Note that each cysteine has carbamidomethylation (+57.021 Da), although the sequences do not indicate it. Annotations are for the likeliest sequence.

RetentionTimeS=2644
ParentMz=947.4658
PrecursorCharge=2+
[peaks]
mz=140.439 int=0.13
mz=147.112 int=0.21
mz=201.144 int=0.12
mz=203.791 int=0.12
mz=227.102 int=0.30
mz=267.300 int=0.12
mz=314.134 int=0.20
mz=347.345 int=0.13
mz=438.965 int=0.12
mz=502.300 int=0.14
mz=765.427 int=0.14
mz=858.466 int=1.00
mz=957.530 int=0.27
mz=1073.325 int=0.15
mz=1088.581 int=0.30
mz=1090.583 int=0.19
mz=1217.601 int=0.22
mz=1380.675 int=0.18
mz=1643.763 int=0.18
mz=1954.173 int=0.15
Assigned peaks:
* 858.466 = y8
* 1088.581 = y10
* 227.102 = PE internal
* 957.530 = y9
* 1217.601 = y11
* 147.112 = y1
* 314.134 = PES internal
* 1380.675 = y12
* 502.300 = y4
Likeliest peptide: VPESTYEMVGGLEQQVK [0.90]
PTMs: none
Molecular formula: C82H132N20O29S
Theoretical neutral mass: 1892.9190 Da
Precursor error: -1.0 ppm
Explained intensity: 64%
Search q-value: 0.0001
Neutral mass: 1892.917 Da
Residues the ladder does not order: V1-T5, G10-E13, Q14-V16

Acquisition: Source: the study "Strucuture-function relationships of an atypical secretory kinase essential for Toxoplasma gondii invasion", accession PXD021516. Material from Toxoplasma gondii GT1 was analysed. Toxoplasma gondii tachyzoites with the rhoptry kinase RON13 knocked down were compared with parental parasites. RON4 was immunoprecipitated and analysed by mass spectrometry to study the RON complex. The study aims to show how RON13 affects phosphorylation and invasion. For digestion, trypsin was used. These spectra were measured on Q Exactive Plus.